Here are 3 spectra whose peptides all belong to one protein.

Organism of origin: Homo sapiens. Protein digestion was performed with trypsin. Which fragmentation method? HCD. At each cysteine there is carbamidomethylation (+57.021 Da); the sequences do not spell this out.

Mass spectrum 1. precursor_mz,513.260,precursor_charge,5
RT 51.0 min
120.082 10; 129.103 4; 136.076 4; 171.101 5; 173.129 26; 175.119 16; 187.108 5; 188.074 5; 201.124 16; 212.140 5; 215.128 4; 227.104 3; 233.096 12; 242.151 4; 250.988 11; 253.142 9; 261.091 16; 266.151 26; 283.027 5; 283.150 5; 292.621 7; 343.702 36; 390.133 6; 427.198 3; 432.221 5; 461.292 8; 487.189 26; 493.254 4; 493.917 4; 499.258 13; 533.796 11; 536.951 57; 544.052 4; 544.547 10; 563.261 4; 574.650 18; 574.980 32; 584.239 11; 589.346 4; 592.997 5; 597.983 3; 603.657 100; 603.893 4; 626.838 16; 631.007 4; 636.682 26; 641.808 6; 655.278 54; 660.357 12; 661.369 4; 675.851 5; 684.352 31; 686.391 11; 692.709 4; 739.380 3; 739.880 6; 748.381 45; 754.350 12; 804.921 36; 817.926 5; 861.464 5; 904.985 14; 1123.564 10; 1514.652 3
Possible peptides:
1. MEEPPAVSLLQDWSRHPQGTKR	0.90
Identified fragments:
120.082 10 none; 129.103 4 none; 136.076 4 none; 171.101 5 none; 173.129 26 int SL-28; 175.119 16 y1; 187.108 5 int VS; 188.074 5 none; 201.124 16 int SL; 212.140 5 none; 215.128 4 none; 227.104 3 int EP; 233.096 12 a2; 242.151 4 int LQ; 250.988 11 none; 253.142 9 none; 261.091 16 b2; 266.151 26 int PPA; 283.027 5 none; 283.150 5 none; 292.621 7 none; 343.702 36 y6^2; 390.133 6 b3; 427.198 3 none; 432.221 5 none; 461.292 8 none; 487.189 26 b4; 493.254 4 none; 493.917 4 none; 499.258 13 y12^3; 533.796 11 y9^2; 536.951 57 y13^3; 544.052 4 none; 544.547 10 none; 563.261 4 none; 574.650 18 y14^3; 574.980 32 y14^3+i; 584.239 11 b5; 589.346 4 y5; 592.997 5 none; 597.983 3 none; 603.657 100 y15^3; 603.893 4 none; 626.838 16 y10^2; 631.007 4 none; 636.682 26 y16^3; 641.808 6 none; 655.278 54 b6; 660.357 12 y17^3; 661.369 4 none; 675.851 5 none; 684.352 31 y11^2; 686.391 11 y6; 692.709 4 y18^3; 739.380 3 y12-18^2; 739.880 6 y12-18^2+i; 748.381 45 y12^2; 754.350 12 b7; 804.921 36 y13^2; 817.926 5 none; 861.464 5 y14^2; 904.985 14 y15^2; 1123.564 10 none; 1514.652 3 none

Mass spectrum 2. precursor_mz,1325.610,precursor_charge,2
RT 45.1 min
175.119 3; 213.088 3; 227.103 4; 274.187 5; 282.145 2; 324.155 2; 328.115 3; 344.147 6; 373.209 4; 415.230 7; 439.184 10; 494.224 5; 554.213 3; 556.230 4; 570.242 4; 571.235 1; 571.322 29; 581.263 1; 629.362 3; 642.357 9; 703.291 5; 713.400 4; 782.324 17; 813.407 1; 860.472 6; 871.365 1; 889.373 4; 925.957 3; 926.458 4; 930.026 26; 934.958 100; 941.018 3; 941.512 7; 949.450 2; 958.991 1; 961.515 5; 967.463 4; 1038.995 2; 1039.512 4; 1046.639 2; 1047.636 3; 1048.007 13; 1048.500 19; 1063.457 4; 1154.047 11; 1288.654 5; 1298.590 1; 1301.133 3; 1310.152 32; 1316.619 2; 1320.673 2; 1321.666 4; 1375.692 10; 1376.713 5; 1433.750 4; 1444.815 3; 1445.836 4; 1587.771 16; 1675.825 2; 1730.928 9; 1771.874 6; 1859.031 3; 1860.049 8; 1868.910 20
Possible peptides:
1. N[+0.9840]LDPDPEPPSPDSPTETFAAPAEVR	0.99
Identified fragments:
175.119 3 y1; 213.088 3 int DP; 227.103 4 int PE; 274.187 5 y2; 282.145 2 int PPS; 324.155 2 int PEP; 328.115 3 int DPD; 344.147 6 b3; 373.209 4 none; 415.230 7 none; 439.184 10 int PDPE; 494.224 5 int PPSPD; 554.213 3 none; 556.230 4 b5; 570.242 4 none; 571.235 1 none; 571.322 29 y5; 581.263 1 int PPSPDS; 629.362 3 none; 642.357 9 y6; 703.291 5 none; 713.400 4 y7; 782.324 17 b7; 813.407 1 none; 860.472 6 y8; 871.365 1 none; 889.373 4 none; 925.957 3 y18-18^2; 926.458 4 y18-18^2+i; 930.026 26 none; 934.958 100 y18^2; 941.018 3 none; 941.512 7 none; 949.450 2 none; 958.991 1 none; 961.515 5 y9; 967.463 4 none; 1038.995 2 y20-18^2; 1039.512 4 none; 1046.639 2 none; 1047.636 3 none; 1048.007 13 y20^2; 1048.500 19 y20^2+i; 1063.457 4 b10; 1154.047 11 y22^2; 1288.654 5 y12; 1298.590 1 none; 1301.133 3 none; 1310.152 32 none; 1316.619 2 precursor-18^2; 1320.673 2 none; 1321.666 4 none; 1375.692 10 y13; 1376.713 5 none; 1433.750 4 none; 1444.815 3 none; 1445.836 4 none; 1587.771 16 y15; 1675.825 2 none; 1730.928 9 none; 1771.874 6 none; 1859.031 3 none; 1860.049 8 none; 1868.910 20 y18

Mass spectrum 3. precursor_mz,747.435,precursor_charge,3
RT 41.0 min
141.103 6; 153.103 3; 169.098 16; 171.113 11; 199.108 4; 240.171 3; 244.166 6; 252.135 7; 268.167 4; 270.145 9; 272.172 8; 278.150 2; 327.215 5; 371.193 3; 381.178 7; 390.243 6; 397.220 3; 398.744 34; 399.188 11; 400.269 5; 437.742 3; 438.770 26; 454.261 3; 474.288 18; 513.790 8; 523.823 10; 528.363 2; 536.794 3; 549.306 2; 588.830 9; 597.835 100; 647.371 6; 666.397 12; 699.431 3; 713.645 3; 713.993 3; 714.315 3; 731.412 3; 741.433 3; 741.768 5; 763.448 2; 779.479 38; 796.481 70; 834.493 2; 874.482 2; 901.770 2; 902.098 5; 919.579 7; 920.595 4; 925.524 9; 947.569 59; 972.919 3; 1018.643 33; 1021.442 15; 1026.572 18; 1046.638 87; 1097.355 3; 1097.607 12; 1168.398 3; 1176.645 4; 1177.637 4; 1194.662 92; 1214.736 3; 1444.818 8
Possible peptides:
1. GLRPLELPAVPATEPGNKKPR	0.99
Identified fragments:
141.103 6 int PA-28; 153.103 3 b2-18; 169.098 16 int PA; 171.113 11 b2; 199.108 4 none; 240.171 3 none; 244.166 6 none; 252.135 7 int PAT-18; 268.167 4 int PAV; 270.145 9 int PAT; 272.172 8 y2; 278.150 2 none; 327.215 5 b3; 371.193 3 none; 381.178 7 none; 390.243 6 b7^2; 397.220 3 int PGNK; 398.744 34 y7^2; 399.188 11 int PATE; 400.269 5 y3; 437.742 3 none; 438.770 26 b8^2; 454.261 3 y8-18^2; 474.288 18 b9^2; 513.790 8 y9^2; 523.823 10 b10^2; 528.363 2 y4; 536.794 3 none; 549.306 2 y10^2; 588.830 9 y11-18^2; 597.835 100 y11^2; 647.371 6 y12^2; 666.397 12 b6; 699.431 3 y6; 713.645 3 none; 713.993 3 none; 714.315 3 none; 731.412 3 y14^2; 741.433 3 precursor-18^3; 741.768 5 precursor-18^3+i; 763.448 2 none; 779.479 38 b7; 796.481 70 y7; 834.493 2 none; 874.482 2 none; 901.770 2 none; 902.098 5 none; 919.579 7 a9; 920.595 4 none; 925.524 9 y8; 947.569 59 b9; 972.919 3 none; 1018.643 33 a10; 1021.442 15 none; 1026.572 18 y9; 1046.638 87 b10; 1097.355 3 none; 1097.607 12 y10; 1168.398 3 none; 1176.645 4 y11-18; 1177.637 4 y11-17; 1194.662 92 y11; 1214.736 3 b12; 1444.818 8 b14

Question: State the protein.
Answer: Spindlin interactor and repressor of chromatin-binding protein (SPINDOC, Q9BUA3).

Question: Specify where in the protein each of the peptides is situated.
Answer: GLRPLELPAVPATEPGNKKPR (195-215), NLDPDPEPPSPDSPTETFAAPAEVR (239-263), MEEPPAVSLLQDWSRHPQGTKR (330-351).

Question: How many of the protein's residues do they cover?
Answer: Out of 381 residues, 68; that is 18%.